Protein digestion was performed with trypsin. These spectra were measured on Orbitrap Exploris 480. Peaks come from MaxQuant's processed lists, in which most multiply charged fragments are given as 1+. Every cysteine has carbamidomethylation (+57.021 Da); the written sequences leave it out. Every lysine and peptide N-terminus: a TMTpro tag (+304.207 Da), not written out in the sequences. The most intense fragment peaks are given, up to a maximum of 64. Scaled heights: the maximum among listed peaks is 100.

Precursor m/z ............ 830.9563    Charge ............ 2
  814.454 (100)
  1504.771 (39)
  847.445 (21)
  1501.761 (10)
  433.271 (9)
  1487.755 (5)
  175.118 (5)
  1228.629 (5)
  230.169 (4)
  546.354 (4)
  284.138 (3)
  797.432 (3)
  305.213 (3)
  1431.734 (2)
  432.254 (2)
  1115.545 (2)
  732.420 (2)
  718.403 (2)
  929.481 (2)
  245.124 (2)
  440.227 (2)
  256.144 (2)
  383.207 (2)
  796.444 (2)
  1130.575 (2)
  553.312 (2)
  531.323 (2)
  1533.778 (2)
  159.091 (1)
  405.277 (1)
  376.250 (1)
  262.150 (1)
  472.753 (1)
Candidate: QLGEDPWVGISR, probability 99%
Chemical formula: C68[13C]7H118N18[15N]2O22
Precursor mass error: +4.5 ppm
Matched intensity: 73%
Bond coverage: 8 of 11
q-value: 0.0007
Measured neutral mass: 1659.898 Da
Annotated peaks: 175.118 (y1); 262.150 (y2); 432.254 (y4); 531.323 (y5); 814.454 (y7); 929.481 (y8); 1115.545 (y10); 1228.629 (y11); 433.271 (b1); 546.354 (b2); 732.420 (b4); 847.445 (b5); 1130.575 (b7); 245.124 (y2-NH3); 796.444 (y7-H2O); 797.432 (y7-NH3); 405.277 (a1); 256.144 (PW-CO internal); 284.138 (PW internal); 383.207 (PWV internal); 440.227 (PWVG internal); 553.312 (PWVGI internal); 159.091 (immonium W); 305.213 (intact tag)